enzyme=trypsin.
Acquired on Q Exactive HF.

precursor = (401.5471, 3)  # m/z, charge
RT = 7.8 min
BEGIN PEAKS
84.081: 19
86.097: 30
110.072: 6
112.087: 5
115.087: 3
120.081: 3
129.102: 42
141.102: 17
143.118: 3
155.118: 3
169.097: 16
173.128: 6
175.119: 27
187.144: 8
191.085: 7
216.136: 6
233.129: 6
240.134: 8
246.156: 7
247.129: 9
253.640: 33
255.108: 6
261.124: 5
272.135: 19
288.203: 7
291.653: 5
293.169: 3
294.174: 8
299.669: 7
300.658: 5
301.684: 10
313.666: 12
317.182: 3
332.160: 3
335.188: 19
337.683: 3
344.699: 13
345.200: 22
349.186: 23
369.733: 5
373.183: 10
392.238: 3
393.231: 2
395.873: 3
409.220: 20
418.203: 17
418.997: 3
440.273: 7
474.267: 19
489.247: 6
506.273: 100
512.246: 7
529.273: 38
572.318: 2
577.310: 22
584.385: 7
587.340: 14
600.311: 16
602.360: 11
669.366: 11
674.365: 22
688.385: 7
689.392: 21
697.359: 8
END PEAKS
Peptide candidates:
1. RDEKPAPYAR | very high
PTMs: none | Theoretical neutral mass: 1201.6204 Da | Error: -0.7 ppm | Backbone bonds with an ion: 7 of 9 | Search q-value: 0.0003 | Measured neutral mass: 1201.619 Da | Stretches of unproven order: R1-D2, E3-K4
Fragment matches: immonium K-NH3 at 84.081, immonium R-NH3 at 112.087, int PA-CO at 141.102, int PA at 169.097, y1 at 175.119, int PY-CO at 233.129, y2 at 246.156, y4++ at 253.640, b2-NH3 at 255.108, int PY at 261.124, b2 at 272.135, b5++ at 313.666, int APY at 332.160, y6++ at 337.683, b6++ at 349.186, a3 at 373.183, p-NH3+++ at 395.873, y3 at 409.220, y4-NH3 at 489.247, y4 at 506.273, b4-NH3 at 512.246, b4 at 529.273, y5 at 577.310, a6 at 669.366, y6 at 674.365, b6 at 697.359